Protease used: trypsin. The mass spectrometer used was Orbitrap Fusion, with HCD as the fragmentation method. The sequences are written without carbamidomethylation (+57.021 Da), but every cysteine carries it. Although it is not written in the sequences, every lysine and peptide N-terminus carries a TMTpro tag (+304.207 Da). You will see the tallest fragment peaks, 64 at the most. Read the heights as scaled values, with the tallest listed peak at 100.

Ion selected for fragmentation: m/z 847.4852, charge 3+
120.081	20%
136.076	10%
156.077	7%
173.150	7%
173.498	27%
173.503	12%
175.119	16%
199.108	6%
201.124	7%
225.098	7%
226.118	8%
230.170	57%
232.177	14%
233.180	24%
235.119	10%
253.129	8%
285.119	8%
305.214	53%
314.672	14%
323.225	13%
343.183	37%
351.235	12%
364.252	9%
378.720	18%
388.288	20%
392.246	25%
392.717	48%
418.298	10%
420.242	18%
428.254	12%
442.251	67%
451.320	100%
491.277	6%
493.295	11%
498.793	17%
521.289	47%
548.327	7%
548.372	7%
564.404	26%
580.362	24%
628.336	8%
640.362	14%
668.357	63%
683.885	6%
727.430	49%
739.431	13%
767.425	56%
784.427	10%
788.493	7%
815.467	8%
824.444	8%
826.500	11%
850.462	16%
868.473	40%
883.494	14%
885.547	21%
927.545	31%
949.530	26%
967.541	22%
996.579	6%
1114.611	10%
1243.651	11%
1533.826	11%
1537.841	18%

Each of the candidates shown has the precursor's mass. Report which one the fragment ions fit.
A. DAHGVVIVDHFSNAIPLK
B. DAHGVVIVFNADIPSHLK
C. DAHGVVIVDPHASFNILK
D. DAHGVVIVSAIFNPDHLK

B
Tally of matched b and y ions: 14 for A, 17 for B, 14 for C and 15 for D.

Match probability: 0.99
Fragment matches: [(120.081, "F immonium"), (305.214, "tag ion"), (314.672, "b3^2+"), (343.183, "b4^2+"), (351.235, "y3^2+"), (392.246, "a1"), (392.717, "b5^2+"), (420.242, "b1"), (442.251, "b6^2+"), (451.320, "y1"), (491.277, "b2"), (498.793, "b7^2+"), (548.327, "b8^2+"), (564.404, "y2"), (628.336, "b3"), (784.427, "b5"), (788.493, "y4"), (868.473, "b14-NH3^2+"), (883.494, "b6"), (885.547, "y5"), (996.579, "b7")]